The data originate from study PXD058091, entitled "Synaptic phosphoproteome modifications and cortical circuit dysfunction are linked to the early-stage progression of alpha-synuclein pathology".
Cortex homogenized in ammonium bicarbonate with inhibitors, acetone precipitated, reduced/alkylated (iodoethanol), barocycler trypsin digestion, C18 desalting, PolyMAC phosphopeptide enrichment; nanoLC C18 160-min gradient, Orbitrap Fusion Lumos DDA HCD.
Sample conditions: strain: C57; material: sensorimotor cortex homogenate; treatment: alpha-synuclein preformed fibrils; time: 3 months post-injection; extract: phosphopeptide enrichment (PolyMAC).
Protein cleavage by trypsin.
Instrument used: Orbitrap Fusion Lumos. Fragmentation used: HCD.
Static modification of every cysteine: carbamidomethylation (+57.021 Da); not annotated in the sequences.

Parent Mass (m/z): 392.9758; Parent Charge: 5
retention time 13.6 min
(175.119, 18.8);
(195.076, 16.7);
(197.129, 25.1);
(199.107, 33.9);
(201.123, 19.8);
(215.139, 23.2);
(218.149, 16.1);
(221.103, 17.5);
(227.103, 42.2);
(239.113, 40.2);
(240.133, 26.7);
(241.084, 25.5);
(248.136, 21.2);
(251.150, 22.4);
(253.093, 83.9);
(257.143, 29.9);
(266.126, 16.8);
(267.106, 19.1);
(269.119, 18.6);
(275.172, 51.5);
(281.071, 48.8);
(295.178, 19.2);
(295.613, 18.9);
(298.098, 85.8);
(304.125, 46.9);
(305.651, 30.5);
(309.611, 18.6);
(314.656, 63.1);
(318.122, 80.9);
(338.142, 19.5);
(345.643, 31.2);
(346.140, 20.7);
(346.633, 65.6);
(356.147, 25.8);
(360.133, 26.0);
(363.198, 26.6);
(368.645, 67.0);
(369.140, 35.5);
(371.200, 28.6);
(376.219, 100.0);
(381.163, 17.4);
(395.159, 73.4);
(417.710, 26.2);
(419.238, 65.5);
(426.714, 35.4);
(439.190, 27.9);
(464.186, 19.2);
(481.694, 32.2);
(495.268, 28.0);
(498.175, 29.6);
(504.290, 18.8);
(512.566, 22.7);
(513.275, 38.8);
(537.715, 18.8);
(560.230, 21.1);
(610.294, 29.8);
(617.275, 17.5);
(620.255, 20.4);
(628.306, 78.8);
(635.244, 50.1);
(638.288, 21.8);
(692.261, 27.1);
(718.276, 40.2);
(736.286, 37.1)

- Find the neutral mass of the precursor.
  First m/z − 1.00728, then × 5: 1959.843 Da.

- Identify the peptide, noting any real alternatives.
  1. CHAEHTPEEEIDHTGAK, 99%

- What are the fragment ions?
  199.107,int(TP)
201.123,y2-NH3
218.149,y2
221.103,int(HT-H2O)
227.103,int(PE)
239.113,int(HT)
248.136,y5-H2O++
253.093,int(DH)
257.143,y5++
275.172,y3
298.098,b2
305.651,y6-H2O++
314.656,y6++
318.122,b5++
356.147,int(PEE)
368.645,b6++
369.140,b3
371.200,y7++
376.219,y4
426.714,y8-H2O++
481.694,b8++
495.268,y5-H2O
498.175,b4
513.275,y5
610.294,y6-H2O
628.306,y6
635.244,b5
718.276,b6-H2O
736.286,b6